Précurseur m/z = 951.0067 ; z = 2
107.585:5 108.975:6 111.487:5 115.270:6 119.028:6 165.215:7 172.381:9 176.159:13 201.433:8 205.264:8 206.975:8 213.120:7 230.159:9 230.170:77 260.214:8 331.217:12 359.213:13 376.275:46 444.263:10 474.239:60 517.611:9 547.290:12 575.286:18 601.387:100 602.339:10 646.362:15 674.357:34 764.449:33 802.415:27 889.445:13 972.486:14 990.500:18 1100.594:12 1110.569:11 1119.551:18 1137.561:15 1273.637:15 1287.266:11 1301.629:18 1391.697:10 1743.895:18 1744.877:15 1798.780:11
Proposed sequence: [TMT6plex]-EDTVQSTFYPQK[TMT6plex], probability 99%
Molecular formula: C80[13C]8H135N17[15N]2O27
Precursor error: +0.2 ppm
Explained intensity: 67%
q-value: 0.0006
Precursor neutral mass: 1899.999 Da
Residues the ladder does not order: P10-Q11
Matched peaks: 230.170 cleaved tag | 331.217 a(1) | 359.213 b(1) | 376.275 y(1) | 474.239 b(2) | 547.290 a(3) | 575.286 b(3) | 601.387 y(3) | 646.362 a(4) | 674.357 b(4) | 764.449 y(4) | 802.415 b(5) | 889.445 b(6) | 972.486 b(7)-H2O | 990.500 b(7) | 1119.551 b(8)-H2O | 1137.561 b(8)

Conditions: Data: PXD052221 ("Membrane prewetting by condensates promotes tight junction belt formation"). Taxonomy: Canis lupus familiaris. Experimental condition: strain: MDCK-II. Proteins were subjected to digestion with trypsin. Instrument used: Orbitrap Fusion Lumos.